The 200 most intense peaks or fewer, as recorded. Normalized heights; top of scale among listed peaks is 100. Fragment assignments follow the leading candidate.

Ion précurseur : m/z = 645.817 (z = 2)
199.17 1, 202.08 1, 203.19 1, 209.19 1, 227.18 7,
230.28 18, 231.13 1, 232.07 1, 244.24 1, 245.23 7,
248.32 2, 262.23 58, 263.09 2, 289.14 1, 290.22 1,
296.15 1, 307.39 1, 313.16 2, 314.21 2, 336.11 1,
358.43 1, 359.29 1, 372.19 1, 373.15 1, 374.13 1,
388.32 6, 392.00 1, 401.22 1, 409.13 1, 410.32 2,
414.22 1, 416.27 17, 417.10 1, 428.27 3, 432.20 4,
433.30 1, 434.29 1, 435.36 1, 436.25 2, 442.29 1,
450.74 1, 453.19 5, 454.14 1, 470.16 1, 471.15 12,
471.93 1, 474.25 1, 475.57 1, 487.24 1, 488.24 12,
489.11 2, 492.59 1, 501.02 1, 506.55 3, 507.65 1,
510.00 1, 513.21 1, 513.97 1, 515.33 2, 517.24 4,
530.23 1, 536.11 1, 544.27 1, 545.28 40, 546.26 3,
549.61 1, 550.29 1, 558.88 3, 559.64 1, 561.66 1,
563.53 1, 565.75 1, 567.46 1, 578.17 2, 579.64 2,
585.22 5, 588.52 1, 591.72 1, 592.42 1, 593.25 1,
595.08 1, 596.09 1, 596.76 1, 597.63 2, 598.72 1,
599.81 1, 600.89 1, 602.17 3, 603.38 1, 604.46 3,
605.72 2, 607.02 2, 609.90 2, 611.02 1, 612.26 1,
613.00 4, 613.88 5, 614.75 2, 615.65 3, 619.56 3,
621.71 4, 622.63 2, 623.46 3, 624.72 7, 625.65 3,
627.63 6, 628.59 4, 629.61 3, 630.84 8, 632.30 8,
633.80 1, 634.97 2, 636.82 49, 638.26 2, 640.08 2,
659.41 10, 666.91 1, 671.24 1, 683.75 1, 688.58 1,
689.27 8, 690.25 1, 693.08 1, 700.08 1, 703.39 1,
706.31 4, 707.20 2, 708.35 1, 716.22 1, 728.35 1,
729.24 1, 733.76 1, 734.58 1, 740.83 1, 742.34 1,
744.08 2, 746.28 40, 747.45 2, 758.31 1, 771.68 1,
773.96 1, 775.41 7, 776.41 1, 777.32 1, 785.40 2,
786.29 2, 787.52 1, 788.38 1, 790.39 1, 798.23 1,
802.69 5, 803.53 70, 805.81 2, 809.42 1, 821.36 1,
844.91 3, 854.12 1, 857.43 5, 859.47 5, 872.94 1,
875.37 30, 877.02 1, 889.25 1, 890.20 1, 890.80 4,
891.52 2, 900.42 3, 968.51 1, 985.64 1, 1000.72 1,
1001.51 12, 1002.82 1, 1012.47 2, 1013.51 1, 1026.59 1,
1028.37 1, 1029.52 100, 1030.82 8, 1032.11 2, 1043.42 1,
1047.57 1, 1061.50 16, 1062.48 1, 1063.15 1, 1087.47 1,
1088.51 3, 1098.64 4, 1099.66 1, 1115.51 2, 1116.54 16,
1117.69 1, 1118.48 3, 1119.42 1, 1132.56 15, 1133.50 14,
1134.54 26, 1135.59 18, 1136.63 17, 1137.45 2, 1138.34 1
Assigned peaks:
1029.52 b7
803.53 b5
262.23 y2
636.82 prec-18(2+)
746.28 y7
545.28 b2
875.37 y8
416.27 b1
1116.54 b8
471.15 y4-17
488.24 y4
1001.51 a7
659.41 y6
689.27 b4
632.30 b3
775.41 a5
388.32 a1
585.22 y5-17
857.43 y8-18
517.24 a2
546.26 b2 isotope
900.42 b6
1088.51 a8
786.29 b5-17
747.45 y7 isotope
489.11 y4 isotope
1117.69 b8 isotope
417.10 b1 isotope
690.25 b4 isotope
Sequence: (+229.16)-WESGNPESR
Assignment confidence: 99%
Modifications: a TMT 6/10/11-plex tag on the N-terminus; Chemical formula: C52[13C]4H84N15[15N]O19; Calculated monoisotopic mass: 1289.6203 Da; Matched intensity: 57%; Cleavages seen: 8 of 8; Taxon: Paratrimastix pyriformis; Measured neutral mass: 1289.619 Da; Residues the ladder does not order: none

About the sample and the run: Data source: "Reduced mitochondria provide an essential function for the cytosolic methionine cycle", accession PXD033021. Organism(s): Paratrimastix pyriformis. Sample conditions: material: cells; tmt channels: differential centrifugation subcellular fractions (LOPIT). Protein cleavage by trypsin. The peptide ions were fragmented by CID; the mass spectrometer was Orbitrap Fusion. Fragments were measured at unit resolution, so match them within 0.5 m/z.